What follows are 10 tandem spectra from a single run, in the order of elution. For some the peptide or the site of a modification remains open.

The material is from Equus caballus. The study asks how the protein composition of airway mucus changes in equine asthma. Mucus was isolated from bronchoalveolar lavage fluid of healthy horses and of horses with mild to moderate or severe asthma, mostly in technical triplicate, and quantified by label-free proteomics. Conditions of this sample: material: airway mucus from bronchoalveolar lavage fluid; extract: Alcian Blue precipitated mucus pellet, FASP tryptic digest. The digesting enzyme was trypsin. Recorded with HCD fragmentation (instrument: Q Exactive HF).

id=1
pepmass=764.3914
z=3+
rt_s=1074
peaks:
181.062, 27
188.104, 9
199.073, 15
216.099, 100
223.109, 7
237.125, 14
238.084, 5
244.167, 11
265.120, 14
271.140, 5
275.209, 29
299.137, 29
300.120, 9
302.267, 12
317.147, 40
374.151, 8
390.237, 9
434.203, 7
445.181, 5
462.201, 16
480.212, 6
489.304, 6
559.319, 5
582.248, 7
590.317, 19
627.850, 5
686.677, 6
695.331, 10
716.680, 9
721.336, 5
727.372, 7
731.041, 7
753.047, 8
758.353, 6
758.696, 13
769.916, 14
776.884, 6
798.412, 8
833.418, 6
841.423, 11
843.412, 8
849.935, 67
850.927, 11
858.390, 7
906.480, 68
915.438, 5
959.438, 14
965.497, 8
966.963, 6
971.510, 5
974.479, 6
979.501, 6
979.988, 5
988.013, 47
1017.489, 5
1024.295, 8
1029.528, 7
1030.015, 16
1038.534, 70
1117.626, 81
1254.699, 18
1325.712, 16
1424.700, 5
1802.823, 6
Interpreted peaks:
275.209  y2 +KK
390.237  y3 +D
489.304  y4 +V
1117.626  y10
559.319  y10^2
1254.699  y11 +H
627.850  y11^2
1325.712  y12 +A
769.916  y14^2 +NV
849.935  y15^2 +C[Carbamidomethyl]
906.480  y16^2 +I
988.013  y17^2 +Y
1038.534  y18^2 +T
216.099  b2 +SQ
317.147  b3 +T
480.212  b4 +Y
841.423  y15-NH3^2
979.501  y17-NH3^2
1029.528  y18-H2O^2
1030.015  y18-NH3^2
199.073  b2-NH3
299.137  b3-H2O
300.120  b3-NH3
462.201  b4-H2O
188.104  a2
237.125  int(TY-CO)
265.120  int(TY)
374.151  int(C[Carbamidomethyl]NV)
Candidate sequences:
1) SQTYIC[Carbamidomethyl]NVAHPASSTK[Carbamidomethyl]VDKK, probability 0.70

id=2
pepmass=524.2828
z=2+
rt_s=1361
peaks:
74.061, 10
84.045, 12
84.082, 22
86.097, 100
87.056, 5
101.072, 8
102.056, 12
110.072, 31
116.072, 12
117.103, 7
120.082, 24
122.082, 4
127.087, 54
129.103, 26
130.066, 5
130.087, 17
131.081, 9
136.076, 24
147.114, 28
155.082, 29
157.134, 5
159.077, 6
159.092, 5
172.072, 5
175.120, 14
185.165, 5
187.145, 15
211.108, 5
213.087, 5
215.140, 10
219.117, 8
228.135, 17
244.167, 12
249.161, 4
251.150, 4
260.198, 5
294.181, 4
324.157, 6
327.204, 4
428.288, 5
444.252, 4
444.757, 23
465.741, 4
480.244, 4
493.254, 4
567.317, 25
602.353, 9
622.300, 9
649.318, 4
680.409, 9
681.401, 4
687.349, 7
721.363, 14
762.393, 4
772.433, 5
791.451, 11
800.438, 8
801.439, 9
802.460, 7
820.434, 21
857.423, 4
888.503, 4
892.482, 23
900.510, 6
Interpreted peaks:
147.114  y1 +K
244.167  y2 +P
567.317  y5 +PPE
892.482  y8 +PDL
155.082  b2 +GP
480.244  b5 +PDL
129.103  y1-H2O
130.087  y1-NH3
127.087  a2
324.157  int(PPE)
649.318  int(PDLPPE)
84.045  imm E-H2O
84.082  imm K-NH3
86.097  imm L/I
102.056  imm E
Candidate sequences:
1) GPPDLPPEPK isolated at M+1, probability 0.85
PTMs: none
Elemental formula: C48H75N11O15
Intensity explained: 46%
Probably mixed in: VQVVEGNFR (2+, m/z 524.28): y1 175.120, b2 228.135, b3 327.204, y4 493.254, y5 622.300, y6 721.363, y7 820.434

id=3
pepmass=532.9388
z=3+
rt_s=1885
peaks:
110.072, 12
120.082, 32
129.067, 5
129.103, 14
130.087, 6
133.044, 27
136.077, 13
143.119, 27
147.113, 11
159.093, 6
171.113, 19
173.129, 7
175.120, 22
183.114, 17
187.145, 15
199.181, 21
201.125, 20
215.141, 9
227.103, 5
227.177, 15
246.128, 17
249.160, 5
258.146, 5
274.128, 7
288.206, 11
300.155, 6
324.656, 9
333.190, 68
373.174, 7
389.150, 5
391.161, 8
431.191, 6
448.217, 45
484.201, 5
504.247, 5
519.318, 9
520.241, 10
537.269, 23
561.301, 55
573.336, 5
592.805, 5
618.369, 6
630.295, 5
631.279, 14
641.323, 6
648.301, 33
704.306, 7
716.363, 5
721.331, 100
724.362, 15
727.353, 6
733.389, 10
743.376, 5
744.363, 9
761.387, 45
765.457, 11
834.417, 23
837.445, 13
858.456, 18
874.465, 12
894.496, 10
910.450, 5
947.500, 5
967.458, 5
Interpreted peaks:
175.120  y1 +R
333.190  y3 +GT
448.217  y4 +D
561.301  y5 +L
721.331  y6 +C[Carbamidomethyl]
834.417  y7 +L
947.500  y8 +L
258.146  b2 +KE
373.174  b3 +D
520.241  b4 +F
648.301  b5 +Q
324.656  b5^2
761.387  b6 +L
874.465  b7 +L
431.191  y4-NH3
704.306  y6-NH3
630.295  b5-H2O
631.279  b5-NH3
743.376  b6-H2O
744.363  b6-NH3
733.389  a6
199.181  int(LL-CO)
227.177  int(LL)
389.150  int(C[Carbamidomethyl]LD)
391.161  int(DFQ)
504.247  int(DFQL)
120.082  imm F
133.044  imm C(cam)
Candidate sequences:
1) KEDFQLLC[Carbamidomethyl]LDGTR isolated at M+2, probability 0.99
PTMs: carbamidomethylation on C8
Elemental formula: C68H111N19O23S
Intensity explained: 62%

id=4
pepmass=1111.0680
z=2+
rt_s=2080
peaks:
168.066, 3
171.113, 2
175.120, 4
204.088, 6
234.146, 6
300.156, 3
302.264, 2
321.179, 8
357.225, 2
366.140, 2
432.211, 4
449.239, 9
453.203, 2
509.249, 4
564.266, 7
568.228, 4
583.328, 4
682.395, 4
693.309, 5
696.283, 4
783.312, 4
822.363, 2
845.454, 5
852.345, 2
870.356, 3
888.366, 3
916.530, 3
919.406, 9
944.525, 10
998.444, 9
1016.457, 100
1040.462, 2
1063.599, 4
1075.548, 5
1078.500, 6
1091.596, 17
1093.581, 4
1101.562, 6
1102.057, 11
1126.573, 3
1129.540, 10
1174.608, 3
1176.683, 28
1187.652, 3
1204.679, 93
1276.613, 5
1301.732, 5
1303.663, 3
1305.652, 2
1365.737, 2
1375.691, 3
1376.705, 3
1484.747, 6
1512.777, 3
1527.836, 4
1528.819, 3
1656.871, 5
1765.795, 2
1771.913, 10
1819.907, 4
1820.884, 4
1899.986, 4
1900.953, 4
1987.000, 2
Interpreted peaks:
234.146  y2 +SK
321.179  y3 +S
449.239  y4 +Q
564.266  y5 +D
693.309  y6 +E
822.363  y7 +E
919.406  y8 +P
1016.457  y9 +P
1129.540  y10 +L
1276.613  y11 +F
1375.691  y12 +V
357.225  b3 +RLS
583.328  b5 +PE
682.395  b6 +V
845.454  b7 +Y
944.525  b8 +V
1091.596  b9 +F
1204.679  b10 +L
1301.732  b11 +P
1527.836  b13 +PE
1656.871  b14 +E
1771.913  b15 +D
1987.000  b17 +QS
432.211  y4-NH3
998.444  y9-H2O
1187.652  b10-NH3
916.530  a8
1063.599  a9
1176.683  a10
1101.562  prec-H2O^2
1102.057  prec-NH3^2
453.203  int(PPEE)
568.228  int(PPEED)
1376.705  y12 13C
Candidate sequences:
1) RLSPEVYVFLPPEEDQSSK isolated at M+1, probability 0.99
PTMs: none
Elemental formula: C100H154N24O33
Intensity explained: 80%

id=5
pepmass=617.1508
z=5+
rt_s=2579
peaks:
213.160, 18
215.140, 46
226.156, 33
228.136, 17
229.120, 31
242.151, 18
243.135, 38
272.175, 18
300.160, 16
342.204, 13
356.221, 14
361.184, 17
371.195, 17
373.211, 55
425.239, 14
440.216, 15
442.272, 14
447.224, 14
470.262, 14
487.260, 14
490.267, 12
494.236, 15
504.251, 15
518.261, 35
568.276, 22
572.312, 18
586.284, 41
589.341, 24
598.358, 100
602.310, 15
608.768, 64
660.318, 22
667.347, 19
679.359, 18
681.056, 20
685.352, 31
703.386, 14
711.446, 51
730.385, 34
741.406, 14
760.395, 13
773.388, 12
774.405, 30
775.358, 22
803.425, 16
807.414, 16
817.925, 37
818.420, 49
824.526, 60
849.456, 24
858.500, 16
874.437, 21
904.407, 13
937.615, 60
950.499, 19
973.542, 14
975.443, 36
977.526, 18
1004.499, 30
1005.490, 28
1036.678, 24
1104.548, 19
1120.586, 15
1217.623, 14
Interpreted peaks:
373.211  y3 +PEK
598.358  y5 +PK
711.446  y6 +L
356.221  y6^2
824.526  y7 +I
937.615  y8 +L
1036.678  y9 +V
681.056  y18^3
300.160  b3 +VAE
586.284  b6 +GTQ
685.352  b7 +V
242.151  y4-H2O^2
440.216  b5-H2O
568.276  b6-H2O
667.347  b7-H2O
1120.586  b11-NH3
342.204  int(VIE)
470.262  int(QVIE)
Candidate sequences:
1) VAEGTQVIELPFKGDDITMVLILPKPEK isolated at M+1, probability 0.90
PTMs: none
Elemental formula: C141H234N32O42S
Intensity explained: 36%

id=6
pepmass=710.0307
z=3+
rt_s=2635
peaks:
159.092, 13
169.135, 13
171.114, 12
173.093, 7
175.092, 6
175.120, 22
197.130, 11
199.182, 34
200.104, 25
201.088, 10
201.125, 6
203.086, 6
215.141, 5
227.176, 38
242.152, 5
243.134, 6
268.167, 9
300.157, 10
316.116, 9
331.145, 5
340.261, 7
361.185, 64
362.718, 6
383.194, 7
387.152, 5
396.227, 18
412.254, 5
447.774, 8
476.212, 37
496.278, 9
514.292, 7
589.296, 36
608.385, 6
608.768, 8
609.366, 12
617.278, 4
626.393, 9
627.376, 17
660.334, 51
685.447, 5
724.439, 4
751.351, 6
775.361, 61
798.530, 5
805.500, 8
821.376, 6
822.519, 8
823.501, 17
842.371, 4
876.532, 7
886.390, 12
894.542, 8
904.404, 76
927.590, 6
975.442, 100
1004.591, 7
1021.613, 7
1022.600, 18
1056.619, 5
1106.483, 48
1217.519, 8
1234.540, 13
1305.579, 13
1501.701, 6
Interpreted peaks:
175.120  y1 +R
361.185  y3 +GE
476.212  y4 +D
589.296  y5 +I
660.334  y6 +A
775.361  y7 +D
904.404  y8 +E
975.442  y9 +A
1106.483  y10 +M
1234.540  y11 +Q
1305.579  y12 +A
1501.701  y14 +PV
751.351  y14^2
227.176  b2 +IL
340.261  b3 +L
627.376  b6 +Q[Deamidated]GT
823.501  b8 +PV
894.542  b9 +A
1022.600  b10 +Q
886.390  y8-H2O
1217.519  y11-NH3
608.768  y11-H2O^2
821.376  y16-H2O^2
609.366  b6-H2O
1004.591  b10-H2O
199.182  a2
169.135  int(PV-CO)
171.114  int(VA)
173.093  int(AE-CO)
175.092  int(MA-CO)
197.130  int(PV)
200.104  int(AQ)
201.088  int(AE)
203.086  int(MA)
215.141  int(LQ[Deamidated]-CO)
243.134  int(LQ[Deamidated])
268.167  int(PVA)
300.157  int(LQ[Deamidated]G)
316.116  int(AED)
331.145  int(AQM)
387.152  int(AEDA)
396.227  int(PVAQ)
Candidate sequences:
1) ILLQ[Deamidated]GTPVAQMAEDAIDGER, probability 0.95
PTMs: deamidation on Q4
Elemental formula: C90H150N24O33S
Intensity explained: 86%

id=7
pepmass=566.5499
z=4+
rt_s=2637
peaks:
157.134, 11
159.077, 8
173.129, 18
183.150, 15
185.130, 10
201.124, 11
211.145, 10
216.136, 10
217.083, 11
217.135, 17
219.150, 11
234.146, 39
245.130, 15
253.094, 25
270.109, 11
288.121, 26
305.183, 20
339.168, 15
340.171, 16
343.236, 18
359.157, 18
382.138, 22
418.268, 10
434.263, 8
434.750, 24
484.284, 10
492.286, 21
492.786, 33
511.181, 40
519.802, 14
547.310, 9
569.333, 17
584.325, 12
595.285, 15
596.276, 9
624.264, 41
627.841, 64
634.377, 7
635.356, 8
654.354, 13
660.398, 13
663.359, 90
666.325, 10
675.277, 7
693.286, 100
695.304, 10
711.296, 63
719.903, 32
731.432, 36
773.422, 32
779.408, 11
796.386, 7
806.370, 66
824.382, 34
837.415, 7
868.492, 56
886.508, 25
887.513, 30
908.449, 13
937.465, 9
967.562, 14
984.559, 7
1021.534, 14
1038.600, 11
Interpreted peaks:
234.146  y2 +SK
305.183  y3 +A
418.268  y4 +I
547.310  y5 +E
660.398  y6 +I
731.432  y7 +A
868.492  y8 +H
434.750  y8^2
967.562  y9 +V
484.284  y9^2
1038.600  y10 +A
519.802  y10^2
584.325  y11^2 +E
627.841  y12^2 +S
663.359  y13^2 +A
719.903  y14^2 +L
253.094  b2 +DH
382.138  b3 +E
511.181  b4 +E
624.264  b5 +L
711.296  b6 +S
824.382  b7 +L
937.465  b8 +L
216.136  y2-H2O
201.124  y4-NH3^2
654.354  y13-H2O^2
693.286  b6-H2O
806.370  b7-H2O
796.386  a7
157.134  int(LA-CO)
159.077  int(AS)
185.130  int(LA)
217.083  int(SE)
270.109  int(ASE-H2O)
288.121  int(ASE)
359.157  int(ASEA)
Candidate sequences:
1) DHEELSLLASEAVHAIEIASK isolated at M+1, probability 0.99
PTMs: none
Elemental formula: C98H160N26O35
Intensity explained: 70%

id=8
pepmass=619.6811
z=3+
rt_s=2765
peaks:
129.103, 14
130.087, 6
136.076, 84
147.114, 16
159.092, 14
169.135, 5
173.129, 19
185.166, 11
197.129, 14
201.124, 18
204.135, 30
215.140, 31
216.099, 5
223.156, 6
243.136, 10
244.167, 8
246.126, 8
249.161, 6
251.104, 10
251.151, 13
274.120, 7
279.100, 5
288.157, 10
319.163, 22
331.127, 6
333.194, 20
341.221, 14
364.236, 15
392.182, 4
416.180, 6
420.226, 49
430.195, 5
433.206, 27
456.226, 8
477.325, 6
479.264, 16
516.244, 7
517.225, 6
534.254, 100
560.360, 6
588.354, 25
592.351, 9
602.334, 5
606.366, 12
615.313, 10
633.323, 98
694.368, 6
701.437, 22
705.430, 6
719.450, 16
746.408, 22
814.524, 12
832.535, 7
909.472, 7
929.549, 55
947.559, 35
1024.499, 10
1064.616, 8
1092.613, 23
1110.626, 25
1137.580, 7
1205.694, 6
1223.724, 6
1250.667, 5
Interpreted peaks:
147.114  y1 +K
204.135  y2 +G
319.163  y3 +D
433.206  y4 +N
534.254  y5 +T
633.323  y6 +V
746.408  y7 +L
909.472  y8 +Y
1024.499  y9 +D
1137.580  y10 +I
1250.667  y11 +L
694.368  y12^2 +H
243.136  b2 +EL
606.366  b5 +LLH
719.450  b6 +L
832.535  b7 +I
947.559  b8 +D
1110.626  b9 +Y
129.103  y1-H2O
130.087  y1-NH3
416.180  y4-NH3
516.244  y5-H2O
517.225  y5-NH3
615.313  y6-H2O
588.354  b5-H2O
701.437  b6-H2O
814.524  b7-H2O
929.549  b8-H2O
1092.613  b9-H2O
1205.694  b10-H2O
215.140  a2
173.129  int(VT-CO)
201.124  int(VT)
216.099  int(TN)
223.156  int(LH-CO)
251.104  int(DY-CO)
251.151  int(LH)
279.100  int(DY)
331.127  int(TND)
364.236  int(LLH)
392.182  int(IDY)
430.195  int(VTND)
477.325  int(LLLH)
479.264  int(HLID)
136.076  imm Y
Candidate sequences:
1) ELLLHLIDYLVTNDGK isolated at M+1, probability 0.99
PTMs: none
Elemental formula: C85H138N20O26
Intensity explained: 81%

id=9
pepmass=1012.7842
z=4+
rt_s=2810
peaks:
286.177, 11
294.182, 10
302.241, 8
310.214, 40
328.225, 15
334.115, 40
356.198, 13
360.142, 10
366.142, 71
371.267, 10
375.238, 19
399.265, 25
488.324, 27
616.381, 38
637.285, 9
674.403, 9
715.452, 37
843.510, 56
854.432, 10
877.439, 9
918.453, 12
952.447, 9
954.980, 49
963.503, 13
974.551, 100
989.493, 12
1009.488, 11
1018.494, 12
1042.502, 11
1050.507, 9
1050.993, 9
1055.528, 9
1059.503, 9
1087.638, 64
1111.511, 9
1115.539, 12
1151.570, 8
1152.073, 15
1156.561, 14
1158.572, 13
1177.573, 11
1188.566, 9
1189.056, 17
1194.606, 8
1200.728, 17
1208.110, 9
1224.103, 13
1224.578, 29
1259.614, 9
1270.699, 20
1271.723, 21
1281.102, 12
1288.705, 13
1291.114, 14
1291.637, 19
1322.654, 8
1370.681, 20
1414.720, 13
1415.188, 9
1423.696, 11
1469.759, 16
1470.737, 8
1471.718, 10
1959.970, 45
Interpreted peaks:
375.238  y3 +VTR
488.324  y4 +L
616.381  y5 +Q
715.452  y6 +V
843.510  y7 +Q
974.551  y8 +M
1087.638  y9 +L
1200.728  y10 +I
328.225  b3 +ITL
399.265  b4 +A
1151.570  b21^2
1208.110  b22^2 +L
310.214  b3-H2O
877.439  b16-NH3^2
371.267  a4
286.177  int(TLA)
356.198  int(QVQ)
360.142  int(TEE)
1152.073  b21^2 13C
Candidate sequences:
1) ITLAPTISGPEDFQYHVTTTELTEEAILMQVQLVTR isolated at M+3, probability 0.85
PTMs: none
Elemental formula: C180H290N44O59S
Intensity explained: 43%

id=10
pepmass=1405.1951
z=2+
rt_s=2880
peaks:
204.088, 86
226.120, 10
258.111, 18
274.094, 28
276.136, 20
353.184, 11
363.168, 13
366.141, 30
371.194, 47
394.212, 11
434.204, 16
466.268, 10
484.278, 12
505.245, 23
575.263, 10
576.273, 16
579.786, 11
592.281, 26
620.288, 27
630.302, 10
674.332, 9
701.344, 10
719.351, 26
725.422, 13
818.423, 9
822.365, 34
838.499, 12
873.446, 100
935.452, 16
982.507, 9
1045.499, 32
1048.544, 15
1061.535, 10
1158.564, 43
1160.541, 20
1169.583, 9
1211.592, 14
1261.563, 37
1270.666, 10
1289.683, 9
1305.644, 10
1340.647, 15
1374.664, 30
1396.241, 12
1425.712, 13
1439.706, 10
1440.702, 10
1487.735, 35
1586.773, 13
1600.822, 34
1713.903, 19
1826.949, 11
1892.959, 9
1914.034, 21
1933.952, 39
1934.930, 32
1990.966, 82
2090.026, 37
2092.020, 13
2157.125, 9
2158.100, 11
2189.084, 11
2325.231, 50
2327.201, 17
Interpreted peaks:
505.245  y4
592.281  y5 +S
822.365  y7 +TE
935.452  y8 +I
1048.544  y9 +L
1211.592  y10 +Y
1340.647  y11 +E
1439.706  y12 +V
1586.773  y13 +F
1933.952  y16 +PSY
1990.966  y17 +G
2090.026  y18 +V
1045.499  y18^2
2189.084  y19 +V
434.204  b4
620.288  b5 +W
719.351  b6 +V
818.423  b7 +V
701.344  b6-H2O
363.168  int(SFQ)
1440.702  y12 13C
Candidate sequences:
1) ASFQWVVGPSYFVEYLITESPC[Carbamidomethyl]TK isolated at M+1, probability 0.99
PTMs: carbamidomethylation on C22
Elemental formula: C132H190N28O38S
Intensity explained: 34%